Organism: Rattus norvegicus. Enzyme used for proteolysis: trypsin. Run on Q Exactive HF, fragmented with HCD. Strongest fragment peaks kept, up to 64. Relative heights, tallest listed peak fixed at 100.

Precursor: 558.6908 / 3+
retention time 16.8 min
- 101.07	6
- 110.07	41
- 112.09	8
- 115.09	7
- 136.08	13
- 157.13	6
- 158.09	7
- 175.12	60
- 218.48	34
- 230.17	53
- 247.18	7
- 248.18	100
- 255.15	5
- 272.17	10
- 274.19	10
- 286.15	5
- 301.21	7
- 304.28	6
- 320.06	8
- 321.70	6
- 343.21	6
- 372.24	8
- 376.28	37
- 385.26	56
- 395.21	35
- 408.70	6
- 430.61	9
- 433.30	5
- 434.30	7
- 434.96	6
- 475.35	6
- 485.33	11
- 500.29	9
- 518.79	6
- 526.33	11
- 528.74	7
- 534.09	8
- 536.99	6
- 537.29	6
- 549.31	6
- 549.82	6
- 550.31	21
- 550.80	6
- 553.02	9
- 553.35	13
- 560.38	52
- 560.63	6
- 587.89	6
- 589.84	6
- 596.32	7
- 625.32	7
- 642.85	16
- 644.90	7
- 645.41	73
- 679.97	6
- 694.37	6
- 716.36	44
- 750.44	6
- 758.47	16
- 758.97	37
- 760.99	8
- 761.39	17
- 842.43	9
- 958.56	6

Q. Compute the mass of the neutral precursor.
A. The m/z less the proton mass (1.00728), all multiplied by 3, is 1673.051 Da.

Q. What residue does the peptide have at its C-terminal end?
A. Arginine [R].

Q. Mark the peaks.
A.
175.12	y1 +R
272.17	y2 +P
385.26	y3 +I
500.29	y4 +D
587.89	b4(2+)
645.41	b5(2+) +D
158.09	y1-NH3
255.15	y2-NH3
553.02	precursor-NH3(3+)
112.09	Imm-R-NH3
230.17	whole tag
553.35	precursor-NH3(3+)+i

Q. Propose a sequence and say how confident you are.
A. [+229.1629]-TK[+229.1629]K[+229.1629]EDIPR 0.95

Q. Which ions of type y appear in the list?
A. y1, y2, y3 and y4.

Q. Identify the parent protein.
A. Translocating chain-associated membrane protein 1 (Tram1, Q5XI41), residues 188 to 195 (not unique: other genes encoding it, 1).